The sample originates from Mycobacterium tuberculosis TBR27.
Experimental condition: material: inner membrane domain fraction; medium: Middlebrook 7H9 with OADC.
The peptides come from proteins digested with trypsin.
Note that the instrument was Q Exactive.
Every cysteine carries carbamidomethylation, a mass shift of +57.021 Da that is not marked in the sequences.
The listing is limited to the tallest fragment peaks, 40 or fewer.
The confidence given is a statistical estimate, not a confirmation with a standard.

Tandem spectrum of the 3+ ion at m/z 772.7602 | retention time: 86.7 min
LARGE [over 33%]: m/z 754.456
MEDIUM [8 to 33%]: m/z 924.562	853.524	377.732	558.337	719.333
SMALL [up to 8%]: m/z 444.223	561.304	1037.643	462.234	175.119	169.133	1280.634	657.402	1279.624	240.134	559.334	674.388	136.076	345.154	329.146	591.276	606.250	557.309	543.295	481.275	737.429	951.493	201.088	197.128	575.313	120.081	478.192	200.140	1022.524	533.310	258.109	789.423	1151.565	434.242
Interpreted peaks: 754.456 [y7], 924.562 [y9], 853.524 [y8], 377.732 [y7^2], 558.337 [y5], 444.223 [b5-H2O], 561.304 [b6], 1037.643 [y10], 462.234 [b5], 175.119 [y1], 169.133 [VP-CO internal], 1280.634 [b13 M+1], 657.402 [y6], 1279.624 [b13], 240.134 [b3-H2O], 559.334 [y5 M+1], 674.388 [b7], 136.076 [imm(Y)], 329.146 [AEQ internal], 543.295 [b6-H2O], 481.275 [PVANV internal], 737.429 [y7-NH3], 951.493 [b10], 201.088 [AE internal], 197.128 [VP internal], 120.081 [imm(F)], 1022.524 [b11], 533.310 [a6], 258.109 [EQ internal], 1151.565 [b12], 434.242 [a5]
Top candidate: VSAFGVLGGYAEQIAVPVANVVR [secure]
Molecular formula: C106H170N28O30 | Calculated mass: 2315.2638 Da | Intensity explained: 89% | Cleavages seen: 13 of 22